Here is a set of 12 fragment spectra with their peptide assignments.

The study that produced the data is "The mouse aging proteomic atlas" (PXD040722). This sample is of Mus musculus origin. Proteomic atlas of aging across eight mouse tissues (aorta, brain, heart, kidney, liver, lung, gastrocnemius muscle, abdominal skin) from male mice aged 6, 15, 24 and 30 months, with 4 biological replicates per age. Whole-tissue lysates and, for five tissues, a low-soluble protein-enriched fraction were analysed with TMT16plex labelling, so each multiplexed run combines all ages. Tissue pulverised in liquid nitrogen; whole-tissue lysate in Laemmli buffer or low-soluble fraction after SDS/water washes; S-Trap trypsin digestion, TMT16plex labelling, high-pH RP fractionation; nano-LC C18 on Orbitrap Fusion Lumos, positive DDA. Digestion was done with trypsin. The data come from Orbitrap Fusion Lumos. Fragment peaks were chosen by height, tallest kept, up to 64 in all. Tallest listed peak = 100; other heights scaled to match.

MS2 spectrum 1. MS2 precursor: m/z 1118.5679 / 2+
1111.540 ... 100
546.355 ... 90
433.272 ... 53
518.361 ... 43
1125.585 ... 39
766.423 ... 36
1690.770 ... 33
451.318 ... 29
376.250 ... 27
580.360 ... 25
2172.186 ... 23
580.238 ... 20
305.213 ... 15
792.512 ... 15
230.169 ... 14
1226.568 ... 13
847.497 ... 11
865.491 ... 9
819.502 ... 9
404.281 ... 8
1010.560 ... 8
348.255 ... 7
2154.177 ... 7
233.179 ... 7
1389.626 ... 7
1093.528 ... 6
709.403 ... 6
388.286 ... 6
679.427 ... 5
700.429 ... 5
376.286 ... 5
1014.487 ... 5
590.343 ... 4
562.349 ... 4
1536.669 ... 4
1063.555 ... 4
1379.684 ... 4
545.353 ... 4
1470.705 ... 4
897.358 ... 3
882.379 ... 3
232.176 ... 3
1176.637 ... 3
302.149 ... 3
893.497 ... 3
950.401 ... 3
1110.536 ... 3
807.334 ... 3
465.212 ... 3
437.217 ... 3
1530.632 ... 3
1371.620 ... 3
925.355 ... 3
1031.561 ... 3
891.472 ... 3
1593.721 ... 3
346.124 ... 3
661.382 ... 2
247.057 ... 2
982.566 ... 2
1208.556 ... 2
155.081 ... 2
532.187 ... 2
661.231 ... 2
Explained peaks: PG internal = 155.081, PC[+45.9877] internal = 247.057, PGF internal = 302.149, intact tag = 305.213, PC[+45.9877]V internal = 346.124, a1 = 348.255, b1 = 376.250, b2 = 433.272, y1 = 451.318, PGFY internal = 465.212, a3 = 518.361, PC[+45.9877]VGE internal = 532.187, b3 = 546.355, y2-H2O = 562.349, PGFYD internal = 580.238, y2 = 580.360, PC[+45.9877]VGEE internal = 661.231, b5 = 700.429, y3 = 709.403, y4 = 766.423, a6 = 819.502, b6 = 847.497, y5 = 865.491, a7 = 982.566, b7 = 1010.560, y6 = 1014.487, y7-H2O = 1093.528, y7 = 1111.540, b8 = 1125.585, y8-H2O = 1208.556, y8 = 1226.568, y9 = 1389.626, b11 = 1470.705, y11 = 1593.721, y12 = 1690.770
Assignment: [+304.2071]-AGLPGFYDPC[+45.9877]VGEEK[+304.2071]
Confidence: 0.90
Next best: none in contention
Measured neutral mass: 2235.121 Da

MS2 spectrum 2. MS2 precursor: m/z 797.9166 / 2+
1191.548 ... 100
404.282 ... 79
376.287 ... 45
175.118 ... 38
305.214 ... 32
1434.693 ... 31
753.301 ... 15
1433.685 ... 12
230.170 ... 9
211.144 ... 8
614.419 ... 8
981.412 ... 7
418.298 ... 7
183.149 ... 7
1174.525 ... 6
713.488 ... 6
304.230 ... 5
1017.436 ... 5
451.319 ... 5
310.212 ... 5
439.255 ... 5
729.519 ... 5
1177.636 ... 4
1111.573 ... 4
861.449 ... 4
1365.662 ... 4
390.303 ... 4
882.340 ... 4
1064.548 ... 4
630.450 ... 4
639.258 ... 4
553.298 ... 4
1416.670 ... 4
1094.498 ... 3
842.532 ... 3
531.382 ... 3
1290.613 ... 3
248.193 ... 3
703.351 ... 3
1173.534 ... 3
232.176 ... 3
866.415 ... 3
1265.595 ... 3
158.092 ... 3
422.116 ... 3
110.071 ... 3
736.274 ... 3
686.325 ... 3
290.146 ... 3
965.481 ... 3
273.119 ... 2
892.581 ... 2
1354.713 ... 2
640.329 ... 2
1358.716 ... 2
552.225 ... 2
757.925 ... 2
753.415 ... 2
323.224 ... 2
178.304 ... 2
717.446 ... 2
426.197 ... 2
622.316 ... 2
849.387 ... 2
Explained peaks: y1-NH3 = 158.092, y1 = 175.118, PI-CO internal = 183.149, PI internal = 211.144, y2-NH3 = 273.119, y2 = 290.146, intact tag = 305.214, PIV internal = 310.212, a1 = 376.287, b1 = 404.282, y3-NH3 = 422.116, PIVE internal = 439.255, y4 = 552.225, PIVEN internal = 553.298, b3 = 614.419, y5 = 639.258, PIVENS internal = 640.329, b4 = 713.488, y6-NH3 = 736.274, y6 = 753.301, b5 = 842.532, y7 = 882.340, y8 = 981.412, y9 = 1094.498, y10-H2O = 1173.534, y10-NH3 = 1174.525, y10 = 1191.548
Assignment: [+304.2071]-VPIVENSLC[+45.9877]DR
Confidence: 0.90
Next best: none in contention
Measured neutral mass: 1593.819 Da

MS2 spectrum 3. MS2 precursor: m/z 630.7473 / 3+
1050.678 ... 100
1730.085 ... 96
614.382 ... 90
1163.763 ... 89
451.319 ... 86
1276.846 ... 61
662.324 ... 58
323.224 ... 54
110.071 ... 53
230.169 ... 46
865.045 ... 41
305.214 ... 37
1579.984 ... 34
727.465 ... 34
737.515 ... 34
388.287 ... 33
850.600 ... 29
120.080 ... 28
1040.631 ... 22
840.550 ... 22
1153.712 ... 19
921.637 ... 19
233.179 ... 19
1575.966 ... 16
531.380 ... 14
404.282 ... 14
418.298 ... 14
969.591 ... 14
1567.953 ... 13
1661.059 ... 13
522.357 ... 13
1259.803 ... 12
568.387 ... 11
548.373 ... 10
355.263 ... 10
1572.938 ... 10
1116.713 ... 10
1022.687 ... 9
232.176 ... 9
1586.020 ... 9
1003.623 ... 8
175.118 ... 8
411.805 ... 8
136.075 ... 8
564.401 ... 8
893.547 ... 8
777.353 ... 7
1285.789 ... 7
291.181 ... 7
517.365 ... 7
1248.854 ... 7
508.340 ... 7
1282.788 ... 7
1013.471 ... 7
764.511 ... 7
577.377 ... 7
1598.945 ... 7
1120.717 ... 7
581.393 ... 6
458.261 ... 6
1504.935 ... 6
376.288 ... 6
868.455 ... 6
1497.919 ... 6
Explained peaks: imm. Y = 136.075, intact tag = 305.214, y1 = 451.319, y2 = 614.382, y3 = 727.465, b1 = 737.515, y4 = 840.550, b2 = 850.600, b3 = 921.637, y5 = 969.591, a4 = 1022.687, y6 = 1040.631, b4 = 1050.678, y7 = 1153.712, b5 = 1163.763, a6 = 1248.854, b6 = 1276.846
Assignment: [+304.2071]-K[+304.2071]IAELIYK[+304.2071]
Confidence: 0.99
Next best: none in contention
Formula: C71[13C]21H155N13[15N]6O21
Intensity explained: 46%
Backbone bonds with an ion: 7 of 7
Measured neutral mass: 1889.220 Da
Stretches of unproven order: none

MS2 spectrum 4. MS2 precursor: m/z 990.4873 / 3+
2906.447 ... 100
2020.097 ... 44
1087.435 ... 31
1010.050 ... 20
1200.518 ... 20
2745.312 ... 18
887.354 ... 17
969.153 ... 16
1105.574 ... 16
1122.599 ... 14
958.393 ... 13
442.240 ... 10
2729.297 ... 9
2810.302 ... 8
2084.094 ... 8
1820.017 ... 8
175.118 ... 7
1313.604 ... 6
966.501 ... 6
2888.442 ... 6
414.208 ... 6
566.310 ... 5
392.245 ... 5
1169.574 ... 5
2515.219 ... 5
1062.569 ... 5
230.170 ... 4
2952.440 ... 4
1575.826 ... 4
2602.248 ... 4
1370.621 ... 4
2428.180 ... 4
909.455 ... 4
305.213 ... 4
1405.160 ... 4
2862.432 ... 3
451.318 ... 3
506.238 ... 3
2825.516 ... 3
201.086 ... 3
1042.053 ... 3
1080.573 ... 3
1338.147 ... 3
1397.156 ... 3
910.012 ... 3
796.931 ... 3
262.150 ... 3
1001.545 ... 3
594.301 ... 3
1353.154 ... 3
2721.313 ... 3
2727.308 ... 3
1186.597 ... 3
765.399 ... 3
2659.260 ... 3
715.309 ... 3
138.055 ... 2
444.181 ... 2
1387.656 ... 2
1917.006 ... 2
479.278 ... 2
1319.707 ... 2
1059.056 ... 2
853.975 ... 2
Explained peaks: y1 = 175.118, y2 = 262.150, intact tag = 305.213, b1 = 392.245, y4-CH4SO = 442.240, b2 = 479.278, y4 = 506.238, b3 = 566.310, b4 = 715.309, b6 = 887.354, b7 = 958.393, p-CH4SO^3 = 969.153, y20-CH4SO^2 = 1010.050, y20^2 = 1042.053, b8 = 1087.435, y11-CH4SO = 1122.599, y11-NH3 = 1169.574, y11 = 1186.597, b9 = 1200.518, b10 = 1313.604, b11 = 1370.621
Assignment: [+304.2071]-SSSC[+45.9877]GDAELLGQATLPVGSPSRPM[+15.9949]SR
Confidence: 0.90
Next best: none in contention
Measured neutral mass: 2968.440 Da

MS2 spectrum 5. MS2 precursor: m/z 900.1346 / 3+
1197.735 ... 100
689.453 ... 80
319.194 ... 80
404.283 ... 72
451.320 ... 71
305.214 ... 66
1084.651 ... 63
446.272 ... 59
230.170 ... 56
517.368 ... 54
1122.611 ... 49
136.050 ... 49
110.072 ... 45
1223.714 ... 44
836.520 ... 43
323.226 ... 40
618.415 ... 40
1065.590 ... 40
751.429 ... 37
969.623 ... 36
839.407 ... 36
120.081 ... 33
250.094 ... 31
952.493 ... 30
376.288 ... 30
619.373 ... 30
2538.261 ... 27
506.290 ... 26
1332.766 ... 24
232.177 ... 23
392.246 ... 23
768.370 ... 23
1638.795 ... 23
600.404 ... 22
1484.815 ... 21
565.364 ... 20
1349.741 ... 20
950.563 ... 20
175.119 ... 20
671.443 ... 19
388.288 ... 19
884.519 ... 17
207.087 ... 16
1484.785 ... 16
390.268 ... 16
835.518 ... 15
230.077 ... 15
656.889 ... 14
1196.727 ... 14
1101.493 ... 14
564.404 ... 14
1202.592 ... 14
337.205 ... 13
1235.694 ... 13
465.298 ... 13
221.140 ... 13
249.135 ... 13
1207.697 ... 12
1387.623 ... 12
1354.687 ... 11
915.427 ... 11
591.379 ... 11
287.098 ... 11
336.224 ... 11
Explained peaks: intact tag = 305.214, b1 = 392.246, y1 = 451.320, b2 = 506.290, y2 = 565.364, a3 = 591.379, b3 = 619.373, y6^2 = 656.889, y4 = 751.429, b4 = 768.370, b5 = 839.407, b6 = 952.493, b7 = 1101.493, y8 = 1484.815
Assignment: [+304.2071]-SNLC[+45.9877]ALC[+45.9877]IGDEK[+304.2071]GENK[+304.2071]
Confidence: 0.90
Next best: none in contention
Measured neutral mass: 2697.382 Da

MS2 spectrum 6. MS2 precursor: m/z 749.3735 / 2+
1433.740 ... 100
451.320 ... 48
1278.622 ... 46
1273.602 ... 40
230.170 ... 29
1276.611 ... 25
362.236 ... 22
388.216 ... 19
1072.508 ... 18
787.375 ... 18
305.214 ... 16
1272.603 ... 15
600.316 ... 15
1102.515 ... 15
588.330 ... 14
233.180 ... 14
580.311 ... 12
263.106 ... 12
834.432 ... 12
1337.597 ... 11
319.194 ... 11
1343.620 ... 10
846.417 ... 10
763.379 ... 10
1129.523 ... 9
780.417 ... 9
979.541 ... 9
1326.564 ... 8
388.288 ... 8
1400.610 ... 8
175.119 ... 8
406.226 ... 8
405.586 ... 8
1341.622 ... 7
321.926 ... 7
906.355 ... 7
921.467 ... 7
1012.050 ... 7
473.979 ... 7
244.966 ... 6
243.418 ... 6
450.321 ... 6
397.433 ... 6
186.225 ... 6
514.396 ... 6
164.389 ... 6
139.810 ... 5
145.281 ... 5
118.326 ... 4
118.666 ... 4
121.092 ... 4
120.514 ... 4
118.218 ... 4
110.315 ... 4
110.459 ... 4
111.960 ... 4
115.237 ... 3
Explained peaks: intact tag = 305.214, b1 = 362.236, y1 = 451.320, b3 = 588.330, y2 = 600.316, y3 = 763.379, b5-CH4SO = 834.432, y4-CH4SO = 846.417, y6-CH4SO = 1072.508
Assignment: [+304.2071]-GPEM[+15.9949]YC[+45.9877]K[+304.2071]
Confidence: 0.90
Next best: none in contention
Measured neutral mass: 1496.732 Da

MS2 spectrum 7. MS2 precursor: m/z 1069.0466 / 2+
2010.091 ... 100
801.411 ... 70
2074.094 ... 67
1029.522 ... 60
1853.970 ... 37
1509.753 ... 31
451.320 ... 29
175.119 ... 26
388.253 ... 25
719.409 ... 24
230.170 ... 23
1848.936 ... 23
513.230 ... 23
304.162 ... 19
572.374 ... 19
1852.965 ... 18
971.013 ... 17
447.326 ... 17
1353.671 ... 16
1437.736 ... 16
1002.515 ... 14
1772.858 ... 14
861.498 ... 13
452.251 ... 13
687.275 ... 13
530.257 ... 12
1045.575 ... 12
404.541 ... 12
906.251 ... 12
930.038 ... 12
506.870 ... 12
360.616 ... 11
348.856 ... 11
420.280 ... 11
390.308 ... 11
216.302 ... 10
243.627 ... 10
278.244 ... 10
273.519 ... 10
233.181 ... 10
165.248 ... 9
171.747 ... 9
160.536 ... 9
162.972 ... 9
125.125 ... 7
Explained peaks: y1 = 175.119, y2 = 304.162, b1 = 452.251, y4-NH3 = 513.230, y4 = 530.257, b3-CH4SO = 572.374, b4-CH4SO = 719.409, y7 = 801.411, y9 = 1029.522
Assignment: [+304.2071]-M[+15.9949]LAM[+15.9949]PLDLDALSPEER
Confidence: 0.90
Next best: none in contention
Formula: C85[13C]7H154N20[15N]2O31S2
Intensity explained: 28%
Backbone bonds with an ion: 6 of 15
Measured neutral mass: 2136.079 Da
Stretches of unproven order: L2-D7, L8-D9, A10-S12, P13-E14

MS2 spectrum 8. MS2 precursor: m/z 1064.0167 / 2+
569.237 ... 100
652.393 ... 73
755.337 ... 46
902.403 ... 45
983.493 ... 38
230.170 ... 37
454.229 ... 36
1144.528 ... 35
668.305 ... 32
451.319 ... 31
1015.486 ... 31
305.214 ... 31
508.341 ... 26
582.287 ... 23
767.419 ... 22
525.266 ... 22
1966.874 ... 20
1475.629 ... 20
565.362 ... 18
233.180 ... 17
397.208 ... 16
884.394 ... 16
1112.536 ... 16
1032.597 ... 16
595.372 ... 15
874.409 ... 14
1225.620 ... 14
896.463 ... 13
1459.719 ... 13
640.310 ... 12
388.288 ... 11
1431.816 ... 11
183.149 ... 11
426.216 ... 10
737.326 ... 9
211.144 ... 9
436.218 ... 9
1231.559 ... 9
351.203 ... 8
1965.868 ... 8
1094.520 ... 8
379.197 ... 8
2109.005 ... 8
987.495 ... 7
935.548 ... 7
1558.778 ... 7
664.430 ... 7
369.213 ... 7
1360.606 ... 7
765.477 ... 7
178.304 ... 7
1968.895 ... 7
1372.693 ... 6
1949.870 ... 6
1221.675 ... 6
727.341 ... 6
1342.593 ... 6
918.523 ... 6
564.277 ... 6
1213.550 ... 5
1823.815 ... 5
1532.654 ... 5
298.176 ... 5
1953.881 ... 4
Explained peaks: intact tag = 305.214, a1 = 426.216, y1 = 451.319, y2 = 508.341, b2 = 569.237, y3 = 595.372, a3 = 640.310, y4 = 652.393, b3 = 668.305, a4 = 727.341, b4-H2O = 737.326, b4 = 755.337, y5 = 767.419, a5 = 874.409, b5-H2O = 884.394, y6 = 896.463, b5 = 902.403, y7 = 983.493, a6 = 987.495, b6 = 1015.486, y8-H2O = 1094.520, y8 = 1112.536, b7 = 1144.528, b8-H2O = 1213.550, y9 = 1225.620, b8 = 1231.559, b9-H2O = 1342.593, b9 = 1360.606, y10 = 1372.693, y11 = 1459.719, b10 = 1475.629, b11 = 1532.654, y12 = 1558.778
Assignment: [+304.2071]-C[+45.9877]DVSFLESEDGSGK[+304.2071]
Confidence: 0.90
Next best: none in contention
Measured neutral mass: 2126.019 Da

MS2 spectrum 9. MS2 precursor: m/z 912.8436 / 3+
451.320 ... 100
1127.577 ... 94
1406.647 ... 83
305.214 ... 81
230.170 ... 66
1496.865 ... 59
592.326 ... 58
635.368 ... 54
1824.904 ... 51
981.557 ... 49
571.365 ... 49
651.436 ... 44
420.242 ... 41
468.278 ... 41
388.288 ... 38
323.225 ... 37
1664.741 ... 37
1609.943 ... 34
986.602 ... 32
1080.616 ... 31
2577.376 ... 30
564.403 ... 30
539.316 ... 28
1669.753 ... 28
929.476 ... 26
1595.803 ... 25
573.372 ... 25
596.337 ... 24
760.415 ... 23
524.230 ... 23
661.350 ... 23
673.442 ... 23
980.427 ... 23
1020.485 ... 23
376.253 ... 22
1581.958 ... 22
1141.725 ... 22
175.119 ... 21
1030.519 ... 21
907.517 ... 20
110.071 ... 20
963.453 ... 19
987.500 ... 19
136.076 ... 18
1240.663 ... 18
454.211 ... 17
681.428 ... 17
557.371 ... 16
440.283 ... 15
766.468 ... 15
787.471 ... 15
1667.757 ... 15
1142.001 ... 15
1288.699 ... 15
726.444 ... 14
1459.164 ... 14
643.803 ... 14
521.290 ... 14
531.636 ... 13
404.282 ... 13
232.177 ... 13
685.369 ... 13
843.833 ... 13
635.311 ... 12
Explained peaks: imm. Y = 136.076, intact tag = 305.214, a1 = 440.283, y1 = 451.320, b1 = 468.278, b2 = 539.316, y2 = 564.403, b5^2 = 571.365, b3 = 596.337, y3 = 651.436, y5 = 929.476, y6 = 1030.519, y7 = 1127.577, b5 = 1141.725, y8 = 1240.663, b8 = 1496.865, a9 = 1581.958, y11 = 1595.803, b9 = 1609.943
Assignment: [+304.2071]-YAGLK[+304.2071]PEELPTC[+45.9877]ESLK[+304.2071]
Confidence: 0.90
Next best: none in contention
Measured neutral mass: 2735.509 Da

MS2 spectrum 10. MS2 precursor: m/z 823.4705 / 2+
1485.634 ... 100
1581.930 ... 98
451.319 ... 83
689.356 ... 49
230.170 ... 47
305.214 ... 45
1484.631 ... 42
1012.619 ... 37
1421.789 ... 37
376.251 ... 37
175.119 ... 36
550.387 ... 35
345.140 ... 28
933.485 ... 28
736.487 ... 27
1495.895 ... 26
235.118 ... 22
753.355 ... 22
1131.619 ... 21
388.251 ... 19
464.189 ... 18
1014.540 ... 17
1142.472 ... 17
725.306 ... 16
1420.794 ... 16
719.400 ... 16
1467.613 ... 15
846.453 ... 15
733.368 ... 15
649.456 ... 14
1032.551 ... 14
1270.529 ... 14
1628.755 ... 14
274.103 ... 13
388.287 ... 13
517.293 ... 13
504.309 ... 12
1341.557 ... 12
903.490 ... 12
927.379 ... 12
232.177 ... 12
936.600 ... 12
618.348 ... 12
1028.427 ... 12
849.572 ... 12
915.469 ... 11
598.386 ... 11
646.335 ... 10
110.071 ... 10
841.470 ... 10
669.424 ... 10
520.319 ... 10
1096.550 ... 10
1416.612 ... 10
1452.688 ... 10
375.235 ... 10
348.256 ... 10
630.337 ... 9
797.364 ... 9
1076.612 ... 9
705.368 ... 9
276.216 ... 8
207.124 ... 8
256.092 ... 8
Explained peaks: intact tag = 305.214, y1 = 451.319, b2-CH4SO = 517.293, y2 = 550.387, b3-CH4SO = 646.335, y3 = 649.456, b4-CH4SO = 733.368, y4 = 736.487, b4 = 797.364, b5-CH4SO = 846.453, y5 = 849.572, b6-CH4SO = 933.485, y6 = 936.600, b7-CH4SO = 1032.551, b7 = 1096.550, b8-CH4SO = 1131.619
Assignment: [+304.2071]-M[+15.9949]EESLSVVK[+304.2071]
Confidence: 0.90
Next best: none in contention
Formula: C59[13C]14H126N12[15N]4O23S
Intensity explained: 26%
Backbone bonds with an ion: 6 of 8
Measured neutral mass: 1644.926 Da
Stretches of unproven order: M1-E3

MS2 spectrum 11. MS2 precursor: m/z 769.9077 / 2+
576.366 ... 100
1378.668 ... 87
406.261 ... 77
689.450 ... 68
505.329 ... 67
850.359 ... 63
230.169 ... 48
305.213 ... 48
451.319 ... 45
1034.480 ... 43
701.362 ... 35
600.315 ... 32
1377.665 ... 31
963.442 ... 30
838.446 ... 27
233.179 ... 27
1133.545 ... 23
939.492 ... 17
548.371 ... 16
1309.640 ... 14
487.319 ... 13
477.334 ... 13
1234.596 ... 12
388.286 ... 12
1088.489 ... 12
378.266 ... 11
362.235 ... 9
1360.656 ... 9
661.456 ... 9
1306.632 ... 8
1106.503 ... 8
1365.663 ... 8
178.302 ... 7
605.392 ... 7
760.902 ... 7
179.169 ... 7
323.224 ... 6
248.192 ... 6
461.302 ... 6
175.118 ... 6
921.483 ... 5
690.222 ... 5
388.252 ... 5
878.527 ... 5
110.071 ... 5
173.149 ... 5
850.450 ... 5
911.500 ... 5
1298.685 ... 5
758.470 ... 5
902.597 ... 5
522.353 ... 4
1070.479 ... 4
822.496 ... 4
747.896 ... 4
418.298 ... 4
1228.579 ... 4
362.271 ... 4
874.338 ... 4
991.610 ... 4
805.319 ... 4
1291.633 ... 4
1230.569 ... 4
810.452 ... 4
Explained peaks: intact tag = 305.213, a1 = 378.266, b1 = 406.261, y1 = 451.319, a2 = 477.334, b2-H2O = 487.319, b2 = 505.329, a3 = 548.371, b3 = 576.366, y2 = 600.315, a4 = 661.456, b4 = 689.450, y3 = 701.362, p-H2O^2 = 760.902, a5 = 810.452, b5 = 838.446, y4 = 850.359, a6 = 911.500, b6-H2O = 921.483, b6 = 939.492, y5 = 963.442, y6 = 1034.480, b7-H2O = 1070.479, b7 = 1088.489, y7 = 1133.545
Assignment: [+304.2071]-TVALC[+45.9877]TC[+45.9877]K[+304.2071]
Confidence: 0.90
Next best: none in contention
Measured neutral mass: 1537.801 Da

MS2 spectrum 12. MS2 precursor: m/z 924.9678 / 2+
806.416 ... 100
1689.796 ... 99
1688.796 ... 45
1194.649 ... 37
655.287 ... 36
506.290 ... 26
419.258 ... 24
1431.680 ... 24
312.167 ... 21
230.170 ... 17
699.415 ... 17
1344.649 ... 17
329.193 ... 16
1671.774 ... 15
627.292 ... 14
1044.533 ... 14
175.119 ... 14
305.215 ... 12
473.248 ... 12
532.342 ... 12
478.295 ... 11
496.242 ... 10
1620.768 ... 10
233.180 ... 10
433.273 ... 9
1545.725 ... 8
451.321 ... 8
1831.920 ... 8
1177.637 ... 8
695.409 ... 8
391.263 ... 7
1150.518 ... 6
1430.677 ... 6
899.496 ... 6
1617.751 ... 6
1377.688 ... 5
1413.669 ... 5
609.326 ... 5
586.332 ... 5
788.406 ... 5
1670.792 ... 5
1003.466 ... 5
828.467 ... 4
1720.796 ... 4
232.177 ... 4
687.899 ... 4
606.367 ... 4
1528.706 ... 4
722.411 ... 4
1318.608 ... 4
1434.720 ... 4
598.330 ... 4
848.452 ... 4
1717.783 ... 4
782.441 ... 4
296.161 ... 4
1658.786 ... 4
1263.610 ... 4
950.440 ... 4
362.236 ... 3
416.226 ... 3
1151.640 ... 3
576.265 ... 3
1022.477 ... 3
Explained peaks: y1 = 175.119, PPT internal = 296.161, intact tag = 305.215, y3-NH3 = 312.167, y3 = 329.193, a1 = 391.263, y4 = 416.226, b1 = 419.258, y5 = 473.248, a2 = 478.295, PPTAE internal = 496.242, b2 = 506.290, y6 = 586.332, PPTAEL internal = 609.326, a3 = 627.292, b3 = 655.287, y7 = 699.415, y9 = 899.496, b6 = 950.440, b7-H2O = 1003.466, b8 = 1150.518, y12 = 1194.649, b9 = 1263.610, y14 = 1430.677
Assignment: [+304.2071]-NSC[+45.9877]PPTAELLGSPGR
Confidence: 0.90
Next best: none in contention
Measured neutral mass: 1847.921 Da